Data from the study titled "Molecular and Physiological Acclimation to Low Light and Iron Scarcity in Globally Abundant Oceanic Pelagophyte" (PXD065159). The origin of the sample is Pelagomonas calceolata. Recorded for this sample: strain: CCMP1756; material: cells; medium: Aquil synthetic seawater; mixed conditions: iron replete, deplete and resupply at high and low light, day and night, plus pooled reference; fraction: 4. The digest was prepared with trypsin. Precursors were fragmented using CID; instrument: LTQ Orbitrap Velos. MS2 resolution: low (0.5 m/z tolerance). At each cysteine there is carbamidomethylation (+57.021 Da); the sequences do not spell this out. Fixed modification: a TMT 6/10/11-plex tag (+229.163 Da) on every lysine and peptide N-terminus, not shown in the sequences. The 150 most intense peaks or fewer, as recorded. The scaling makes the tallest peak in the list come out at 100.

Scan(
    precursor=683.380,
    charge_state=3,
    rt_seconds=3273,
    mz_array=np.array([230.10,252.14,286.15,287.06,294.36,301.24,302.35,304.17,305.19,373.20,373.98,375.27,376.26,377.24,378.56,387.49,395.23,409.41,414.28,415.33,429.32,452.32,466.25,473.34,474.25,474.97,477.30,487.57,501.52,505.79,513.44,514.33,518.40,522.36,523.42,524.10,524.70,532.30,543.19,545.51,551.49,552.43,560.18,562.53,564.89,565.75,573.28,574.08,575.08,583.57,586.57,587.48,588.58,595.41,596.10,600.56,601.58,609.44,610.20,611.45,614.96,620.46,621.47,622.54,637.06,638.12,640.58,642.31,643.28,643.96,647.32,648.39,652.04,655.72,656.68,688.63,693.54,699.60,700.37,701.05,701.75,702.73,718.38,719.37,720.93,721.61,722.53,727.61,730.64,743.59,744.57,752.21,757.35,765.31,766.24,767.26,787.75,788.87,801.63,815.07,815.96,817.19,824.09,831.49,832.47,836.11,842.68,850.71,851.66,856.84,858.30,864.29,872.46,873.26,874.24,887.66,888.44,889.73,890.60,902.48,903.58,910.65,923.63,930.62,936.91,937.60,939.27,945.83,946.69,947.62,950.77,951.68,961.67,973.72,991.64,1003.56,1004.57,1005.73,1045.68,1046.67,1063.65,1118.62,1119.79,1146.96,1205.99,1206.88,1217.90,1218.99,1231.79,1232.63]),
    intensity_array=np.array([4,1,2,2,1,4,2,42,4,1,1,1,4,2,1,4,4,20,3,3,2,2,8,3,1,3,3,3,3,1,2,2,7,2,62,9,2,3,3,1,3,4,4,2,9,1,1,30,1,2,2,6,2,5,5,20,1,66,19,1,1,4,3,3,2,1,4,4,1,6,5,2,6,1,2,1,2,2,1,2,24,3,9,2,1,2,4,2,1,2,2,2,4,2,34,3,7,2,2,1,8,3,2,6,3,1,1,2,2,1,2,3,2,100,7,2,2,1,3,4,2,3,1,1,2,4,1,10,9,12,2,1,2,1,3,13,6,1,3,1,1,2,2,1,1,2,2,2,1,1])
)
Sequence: KTEIDTAIAEVDER
Conf.: secure
Next best: nothing close
Calculated mass: 2047.1203 Da; Precursor neutral mass: 2047.118 Da; Residues whose order the peaks leave open: T2-E3, V11-D12
Ions assigned: 304.17 -> y2 | 518.40 -> y4 | 647.32 -> y5 | 718.38 -> y6 | 831.49 -> y7 | 902.48 -> y8 | 1003.56 -> y9 | 1118.62 -> y10 | 587.48 -> b1 | 409.41 -> b3++ | 1045.68 -> b5 | 523.42 -> b5++ | 574.08 -> b6++ | 609.44 -> b7++ | 701.75 -> b9++ | 766.24 -> b10++ | 873.26 -> b12++ | 937.60 -> b13++ | 564.89 -> b6-H2O++ | 600.56 -> b7-H2O++ | 588.58 -> b1 M+1 | 648.39 -> y5 M+1 | 719.37 -> y6 M+1 | 832.47 -> y7 M+1 | 903.58 -> y8 M+1 | 1004.57 -> y9 M+1 | 1046.67 -> b5 M+1